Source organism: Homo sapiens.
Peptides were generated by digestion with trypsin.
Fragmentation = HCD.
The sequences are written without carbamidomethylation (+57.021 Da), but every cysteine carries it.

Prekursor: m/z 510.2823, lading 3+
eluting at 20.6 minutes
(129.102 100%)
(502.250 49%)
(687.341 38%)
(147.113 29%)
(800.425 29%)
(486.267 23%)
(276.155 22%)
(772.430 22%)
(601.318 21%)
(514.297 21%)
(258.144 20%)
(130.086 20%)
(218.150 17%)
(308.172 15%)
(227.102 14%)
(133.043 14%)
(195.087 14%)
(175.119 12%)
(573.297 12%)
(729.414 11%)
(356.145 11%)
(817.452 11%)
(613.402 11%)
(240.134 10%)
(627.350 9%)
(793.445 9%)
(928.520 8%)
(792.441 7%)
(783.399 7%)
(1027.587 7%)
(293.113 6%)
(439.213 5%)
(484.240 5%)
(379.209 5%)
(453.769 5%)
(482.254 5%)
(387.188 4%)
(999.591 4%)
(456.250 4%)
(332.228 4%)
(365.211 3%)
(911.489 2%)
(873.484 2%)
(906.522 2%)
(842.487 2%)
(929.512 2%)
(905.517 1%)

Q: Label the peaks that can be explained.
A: {"147.113": "y1", "276.155": "y2", "502.250": "y4", "601.318": "y5", "729.414": "y6", "365.211": "y6^2", "486.267": "b4", "573.297": "b5", "687.341": "b6", "800.425": "b7", "928.520": "b8", "1027.587": "b9", "514.297": "b9^2", "627.350": "b11^2", "129.102": "y1-H2O", "130.086": "y1-NH3", "258.144": "y2-H2O", "387.188": "y3-H2O", "484.240": "y4-H2O", "783.399": "b7-NH3", "911.489": "b8-NH3", "456.250": "b8-NH3^2", "772.430": "a7", "999.591": "a9", "227.102": "internal PE", "356.145": "internal PEE"}

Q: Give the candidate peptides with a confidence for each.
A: RLTDSNLKVPEEK
Conf.: 99%
Other contenders: none found

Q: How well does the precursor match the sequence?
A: Computed m/z 510.2825, giving -0.4 ppm error.

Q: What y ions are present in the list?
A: y1, y2, y4, y5 and y6.

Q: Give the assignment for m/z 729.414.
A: The annotation at m/z 729.414 is y6, which stands for the last 6 residues (KVPEEK), charge 1+.